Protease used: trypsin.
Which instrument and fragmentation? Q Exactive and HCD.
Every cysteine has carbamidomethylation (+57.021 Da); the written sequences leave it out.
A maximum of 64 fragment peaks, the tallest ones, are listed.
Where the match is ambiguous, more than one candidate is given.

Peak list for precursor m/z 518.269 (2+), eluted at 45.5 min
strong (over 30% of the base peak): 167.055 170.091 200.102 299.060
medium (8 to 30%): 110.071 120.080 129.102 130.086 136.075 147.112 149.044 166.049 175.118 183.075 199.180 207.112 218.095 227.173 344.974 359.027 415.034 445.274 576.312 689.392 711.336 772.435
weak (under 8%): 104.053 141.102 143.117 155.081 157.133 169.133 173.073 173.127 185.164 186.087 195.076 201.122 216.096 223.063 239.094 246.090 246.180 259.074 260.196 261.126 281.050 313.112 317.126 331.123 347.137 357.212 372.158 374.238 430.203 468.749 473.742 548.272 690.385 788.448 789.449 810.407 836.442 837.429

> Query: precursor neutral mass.
Computed: 1034.523 Da. Method: (m/z − 1.00728) × 2.

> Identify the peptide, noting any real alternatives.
{"AQM(ox)LMANLK": "99%"}

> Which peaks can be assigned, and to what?
200.10: b_2 | 129.10: y_1-H2O | 147.11: y_1 | 183.08: b_2-NH3 | 689.39: y_6 | 772.44: y_7-CH4SO | 130.09: y_1-NH3 | 445.27: y_4 | 576.31: y_5 | 836.44: y_7 | 260.20: y_2 | 374.24: y_3 | 317.13: MAN internal | 357.21: y_3-NH3 | 347.14: b_3 | 104.05: imm(M)

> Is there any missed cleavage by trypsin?
Zero missed sites.